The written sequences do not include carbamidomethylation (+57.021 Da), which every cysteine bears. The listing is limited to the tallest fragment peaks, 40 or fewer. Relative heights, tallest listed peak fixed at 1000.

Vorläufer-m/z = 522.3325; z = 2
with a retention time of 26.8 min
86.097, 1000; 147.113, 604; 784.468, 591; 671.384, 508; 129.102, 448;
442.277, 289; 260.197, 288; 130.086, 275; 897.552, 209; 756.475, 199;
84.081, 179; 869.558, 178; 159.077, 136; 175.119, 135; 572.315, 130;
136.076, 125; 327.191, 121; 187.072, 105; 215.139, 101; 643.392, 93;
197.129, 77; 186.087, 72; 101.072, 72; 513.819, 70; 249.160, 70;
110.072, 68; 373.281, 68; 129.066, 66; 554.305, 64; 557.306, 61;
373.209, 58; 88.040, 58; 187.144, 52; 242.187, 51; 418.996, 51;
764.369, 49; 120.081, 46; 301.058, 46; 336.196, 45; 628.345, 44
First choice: RQSVTVLLK
ID confidence: 99%
Molecular formula: C46H86N14O13 | Theoretical neutral mass: 1042.6499 Da | Explained intensity: 75% | Cleavages seen: 4 of 8 | Taxon: Frankia alni | Measured neutral mass: 1042.650 Da | Order not fixed by the main ion series: R1-T5
What each peak is: 147.113: y1, 260.197: y2, 373.281: y3, 572.315: b5, 671.384: b6, 336.196: b6^2, 784.468: b7, 897.552: b8, 129.102: y1-H2O, 130.086: y1-NH3, 242.187: y2-H2O, 554.305: b5-H2O, 327.191: b6-H2O^2, 643.392: a6, 756.475: a7, 869.558: a8, 513.819: p-NH3^2, 84.081: Imm-K-NH3, 86.097: Imm-L/I, 101.072: Imm-Q

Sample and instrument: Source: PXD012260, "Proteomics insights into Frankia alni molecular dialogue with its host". organism=Frankia alni ACN14a. Conditions of this sample: strain: ACN14a. Protease: trypsin. Mass spectrometer: Q Exactive.